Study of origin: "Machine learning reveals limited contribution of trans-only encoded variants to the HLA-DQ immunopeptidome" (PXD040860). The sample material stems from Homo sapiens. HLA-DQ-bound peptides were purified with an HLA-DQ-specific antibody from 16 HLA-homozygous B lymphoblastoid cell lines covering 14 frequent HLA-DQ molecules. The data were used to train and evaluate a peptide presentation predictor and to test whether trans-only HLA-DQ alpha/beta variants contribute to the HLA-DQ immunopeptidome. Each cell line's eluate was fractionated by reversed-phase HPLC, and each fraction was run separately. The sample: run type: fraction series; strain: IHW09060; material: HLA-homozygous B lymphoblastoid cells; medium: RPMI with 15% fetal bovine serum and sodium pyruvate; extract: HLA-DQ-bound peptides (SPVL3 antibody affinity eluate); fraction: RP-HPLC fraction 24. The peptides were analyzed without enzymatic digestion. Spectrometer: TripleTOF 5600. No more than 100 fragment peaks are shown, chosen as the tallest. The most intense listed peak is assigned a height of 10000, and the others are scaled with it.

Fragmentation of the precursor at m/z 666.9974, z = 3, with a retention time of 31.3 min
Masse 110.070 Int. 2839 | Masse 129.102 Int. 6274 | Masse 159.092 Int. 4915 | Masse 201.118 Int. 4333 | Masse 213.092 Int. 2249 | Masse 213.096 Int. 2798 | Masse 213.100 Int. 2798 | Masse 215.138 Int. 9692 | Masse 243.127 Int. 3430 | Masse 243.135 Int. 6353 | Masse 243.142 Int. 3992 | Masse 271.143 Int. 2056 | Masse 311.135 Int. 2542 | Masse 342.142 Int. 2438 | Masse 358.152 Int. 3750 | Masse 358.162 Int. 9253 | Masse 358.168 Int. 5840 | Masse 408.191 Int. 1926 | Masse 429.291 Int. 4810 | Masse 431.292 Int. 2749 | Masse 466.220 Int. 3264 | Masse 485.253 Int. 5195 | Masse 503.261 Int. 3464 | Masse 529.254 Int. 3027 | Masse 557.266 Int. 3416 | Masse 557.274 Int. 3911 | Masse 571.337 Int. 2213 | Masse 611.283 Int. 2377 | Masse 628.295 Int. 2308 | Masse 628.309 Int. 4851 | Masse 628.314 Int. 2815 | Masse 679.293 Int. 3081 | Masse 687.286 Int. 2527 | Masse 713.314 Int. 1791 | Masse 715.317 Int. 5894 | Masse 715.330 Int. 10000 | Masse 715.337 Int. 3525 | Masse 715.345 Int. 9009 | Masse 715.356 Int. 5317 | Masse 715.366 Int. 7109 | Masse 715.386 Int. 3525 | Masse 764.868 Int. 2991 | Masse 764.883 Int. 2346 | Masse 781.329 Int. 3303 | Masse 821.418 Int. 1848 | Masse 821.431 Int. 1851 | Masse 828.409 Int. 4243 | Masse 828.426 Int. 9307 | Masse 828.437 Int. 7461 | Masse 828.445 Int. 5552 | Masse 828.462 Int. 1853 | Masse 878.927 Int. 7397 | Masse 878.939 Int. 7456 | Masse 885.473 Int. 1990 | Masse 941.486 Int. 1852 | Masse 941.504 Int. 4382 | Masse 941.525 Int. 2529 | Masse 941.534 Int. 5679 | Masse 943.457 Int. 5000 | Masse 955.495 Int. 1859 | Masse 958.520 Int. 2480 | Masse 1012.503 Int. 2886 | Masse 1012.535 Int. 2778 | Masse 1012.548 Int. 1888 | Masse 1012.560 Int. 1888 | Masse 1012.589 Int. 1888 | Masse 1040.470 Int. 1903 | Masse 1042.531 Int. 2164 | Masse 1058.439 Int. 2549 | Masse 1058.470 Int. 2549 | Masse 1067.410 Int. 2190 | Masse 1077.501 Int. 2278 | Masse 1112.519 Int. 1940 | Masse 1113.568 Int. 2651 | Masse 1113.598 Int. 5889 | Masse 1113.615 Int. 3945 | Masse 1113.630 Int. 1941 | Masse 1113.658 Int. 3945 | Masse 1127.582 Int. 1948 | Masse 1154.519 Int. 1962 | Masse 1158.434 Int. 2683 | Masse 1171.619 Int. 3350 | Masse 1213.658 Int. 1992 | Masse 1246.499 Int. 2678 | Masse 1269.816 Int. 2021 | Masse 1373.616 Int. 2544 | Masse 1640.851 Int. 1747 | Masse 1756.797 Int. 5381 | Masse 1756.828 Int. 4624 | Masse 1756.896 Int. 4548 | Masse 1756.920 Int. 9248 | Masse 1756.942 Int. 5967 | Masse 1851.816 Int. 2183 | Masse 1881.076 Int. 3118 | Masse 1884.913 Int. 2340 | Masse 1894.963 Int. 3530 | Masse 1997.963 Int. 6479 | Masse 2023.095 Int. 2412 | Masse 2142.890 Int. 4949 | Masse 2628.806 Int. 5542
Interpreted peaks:
- y2, 213.100
- y3, 342.142
- y5, 557.266
- y6, 628.309
- y7, 715.337
- y7++, 358.168
- y8, 828.426
- y9, 941.504
- y10, 1012.548
- y11, 1113.598
- y14++, 764.868
- y15++, 821.418
- y16, 1756.828
- y16++, 878.927
- y17++, 943.457
- b2, 243.135
- b3, 358.162
- b9, 1058.470
- y6-NH3, 611.283
- b9-H2O, 1040.470
- b10-NH3, 1154.519
- b15-NH3, 1640.851
- a2, 215.138
- H immonium, 110.070
- W immonium, 159.092
First choice: LEDLDNWTALISASKEGH
Confidence: near certain
Other candidates: none
PTMs: none; Theoretical neutral mass: 1997.9694 Da; Precursor error: +0.5 ppm; Explained intensity: 29%; Bonds covered: 13 of 17; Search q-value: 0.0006; Protein: Kinase D-interacting substrate of 220 kDa (KIDINS220, Q9ULH0); Residues: 66-83; Order not fixed by the main ion series: D5-W7, S14-K15, G17-H18